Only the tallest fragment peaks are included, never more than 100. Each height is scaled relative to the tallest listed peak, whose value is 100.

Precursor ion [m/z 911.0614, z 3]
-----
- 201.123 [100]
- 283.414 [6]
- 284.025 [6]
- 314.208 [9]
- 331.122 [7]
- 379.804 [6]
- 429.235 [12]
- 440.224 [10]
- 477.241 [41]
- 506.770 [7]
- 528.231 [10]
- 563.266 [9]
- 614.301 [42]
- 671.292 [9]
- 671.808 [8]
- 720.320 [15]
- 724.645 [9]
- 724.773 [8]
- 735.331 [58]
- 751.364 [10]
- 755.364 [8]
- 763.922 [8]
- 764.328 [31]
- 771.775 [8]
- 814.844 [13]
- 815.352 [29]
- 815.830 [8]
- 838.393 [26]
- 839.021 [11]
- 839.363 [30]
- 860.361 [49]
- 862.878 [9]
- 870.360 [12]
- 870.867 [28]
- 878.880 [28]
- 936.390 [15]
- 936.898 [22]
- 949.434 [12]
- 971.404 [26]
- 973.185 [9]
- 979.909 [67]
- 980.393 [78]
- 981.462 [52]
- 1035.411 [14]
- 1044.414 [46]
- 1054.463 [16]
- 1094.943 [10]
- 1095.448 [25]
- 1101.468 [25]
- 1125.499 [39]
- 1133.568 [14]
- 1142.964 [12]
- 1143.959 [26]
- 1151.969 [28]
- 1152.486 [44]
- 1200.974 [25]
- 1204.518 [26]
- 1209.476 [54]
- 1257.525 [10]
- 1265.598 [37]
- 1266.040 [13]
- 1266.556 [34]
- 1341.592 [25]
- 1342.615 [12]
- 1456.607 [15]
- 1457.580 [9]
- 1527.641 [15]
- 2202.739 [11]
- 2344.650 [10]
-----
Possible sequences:
1. SLLDNTESDQTADTDASESHHSTNR, 0.99
Modified residues: none
Formula: C106H167N35O50
Mass error: +0.8 ppm
Backbone bonds with an ion: 18 of 24
Measured neutral mass: 2730.162 Da
What each peak is:
y4 477.241
y5 614.301
y6 751.364
y7 838.393
y9 1054.463
y10 1125.499
y10 2+ 563.266
y12 1341.592
y12 2+ 671.292
y13 1456.607
y14 1527.641
y14 2+ 764.328
y15 2+ 814.844
y16 2+ 878.880
y17 2+ 936.390
y18 2+ 979.909
y19 2+ 1044.414
y20 2+ 1094.943
y21 2+ 1151.969
y22 2+ 1209.476
y23 2+ 1266.040
b2 201.123
b3 314.208
b4 429.235
b11 1204.518
y8-H2O 949.434
y16-NH3 2+ 870.360
y18-NH3 2+ 971.404
y19-H2O 2+ 1035.411
y21-H2O 2+ 1142.964
y22-NH3 2+ 1200.974
y23-NH3 2+ 1257.525
b7-H2O 755.364
internal-DNT 331.122
y17 2+ 13C 936.898

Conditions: Organism: Homo sapiens. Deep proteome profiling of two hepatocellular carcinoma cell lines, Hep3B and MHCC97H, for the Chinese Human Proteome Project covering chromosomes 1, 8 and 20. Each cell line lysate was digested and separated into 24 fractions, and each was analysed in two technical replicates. The sample: run type: fraction series; strain: Hep3B; material: cells; health: hepatocellular carcinoma; method: Q Exactive, data-dependent LC-MS/MS; fraction: fraction 15. Fragmentation was carried out by HCD.